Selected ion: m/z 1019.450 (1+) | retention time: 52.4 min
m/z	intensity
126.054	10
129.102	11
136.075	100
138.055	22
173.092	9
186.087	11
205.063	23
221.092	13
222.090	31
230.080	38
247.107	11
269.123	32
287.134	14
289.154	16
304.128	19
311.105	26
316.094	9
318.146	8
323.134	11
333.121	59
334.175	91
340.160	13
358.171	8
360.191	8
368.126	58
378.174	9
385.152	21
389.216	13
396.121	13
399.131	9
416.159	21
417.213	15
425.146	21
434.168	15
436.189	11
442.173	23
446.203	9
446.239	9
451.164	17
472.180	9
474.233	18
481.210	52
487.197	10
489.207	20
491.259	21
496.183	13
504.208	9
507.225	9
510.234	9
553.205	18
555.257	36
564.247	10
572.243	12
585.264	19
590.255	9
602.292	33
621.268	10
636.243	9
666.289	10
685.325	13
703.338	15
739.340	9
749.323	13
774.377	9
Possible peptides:
  IGYM(ox)GQTAY (90%)
Elemental formula: C45H66N10O15S | Theoretical neutral mass: 1018.4430 Da | Explained intensity: 46% | Bond coverage: 3 of 8 | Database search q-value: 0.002 | Residues whose order the peaks leave open: I1-Y3, G5-Q6, T7-Y9
Fragment ions:
126.054	10	?
129.102	11	?
136.075	100	imm. Y
138.055	22	?
173.092	9	?
186.087	11	?
205.063	23	?
221.092	13	?
222.090	31	?
230.080	38	?
247.107	11	?
269.123	32	internal GQT-H2O
287.134	14	internal GQT
289.154	16	?
304.128	19	?
311.105	26	?
316.094	9	?
318.146	8	?
323.134	11	?
333.121	59	internal M(ox)GQ
334.175	91	b3
340.160	13	?
358.171	8	internal GQTA
360.191	8	?
368.126	58	internal GYM(ox)
378.174	9	?
385.152	21	?
389.216	13	?
396.121	13	?
399.131	9	?
416.159	21	?
417.213	15	b4-CH4SO
425.146	21	internal GYM(ox)G
434.168	15	internal M(ox)GQT
436.189	11	?
442.173	23	?
446.203	9	?
446.239	9	?
451.164	17	?
472.180	9	?
474.233	18	b5-CH4SO
481.210	52	b4
487.197	10	?
489.207	20	?
491.259	21	?
496.183	13	internal YM(ox)GQ
504.208	9	?
507.225	9	?
510.234	9	?
553.205	18	?
555.257	36	?
564.247	10	?
572.243	12	?
585.264	19	?
590.255	9	?
602.292	33	b6-CH4SO
621.268	10	?
636.243	9	?
666.289	10	b6
685.325	13	?
703.338	15	b7-CH4SO
739.340	9	?
749.323	13	b7-H2O
774.377	9	b8-CH4SO

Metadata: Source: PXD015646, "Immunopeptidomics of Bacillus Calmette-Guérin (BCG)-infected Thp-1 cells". Conditions of this sample: organism: Homo sapiens infected with Mycobacterium bovis BCG; strain: THP-1; material: macrophage-like cells (PMA-differentiated); treatment: infection with BCG-GFP; extract: HLA class I-bound peptides (W6/32 immunoprecipitation); fraction: pooled odd HPLC fractions. The analysis was done without digesting the sample with a protease. MS/MS acquired on Orbitrap Fusion Lumos.